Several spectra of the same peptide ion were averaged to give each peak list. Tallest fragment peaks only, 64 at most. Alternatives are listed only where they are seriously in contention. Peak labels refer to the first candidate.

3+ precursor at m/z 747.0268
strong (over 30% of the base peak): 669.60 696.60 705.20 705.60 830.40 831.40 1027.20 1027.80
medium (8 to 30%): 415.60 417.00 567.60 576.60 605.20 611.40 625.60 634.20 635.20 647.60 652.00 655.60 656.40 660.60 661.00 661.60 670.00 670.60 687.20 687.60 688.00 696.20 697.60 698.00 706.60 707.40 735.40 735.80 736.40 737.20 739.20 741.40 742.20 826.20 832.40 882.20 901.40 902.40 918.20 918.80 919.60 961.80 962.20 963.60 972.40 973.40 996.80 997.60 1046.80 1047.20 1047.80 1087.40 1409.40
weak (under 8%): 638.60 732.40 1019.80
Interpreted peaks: 605.20 [y5]; 830.40 [y7]; 901.40 [y8]; 972.40 [y9]; 1087.40 [y10]; 826.20 [y15(2+)]; 918.80 [y17(2+)]; 961.80 [y18(2+)]; 1027.80 [y19(2+)]; 576.60 [b11(2+)]; 634.20 [b12(2+)]; 669.60 [b13(2+)]; 705.60 [b14(2+)]; 996.80 [b19(2+)]; 1046.80 [b20(2+)]; 831.40 [y7+i]; 902.40 [y8+i]
Potential peptides:
* GQMSGQVHVEVDAAPQEDLTK [near certain, 99%]
Modifications: none | Molecular formula: C93H151N27O35S | Matched intensity: 41% | Backbone bonds with an ion: 11 of 20 | Order not fixed by the main ion series: G1-Q2, G5-Q6, V7-V11, P15-Q16, E17-L19

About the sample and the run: This one is from Danio rerio. The fragments were produced by CID. Low-resolution MS/MS; allow 0.5 m/z on fragment masses.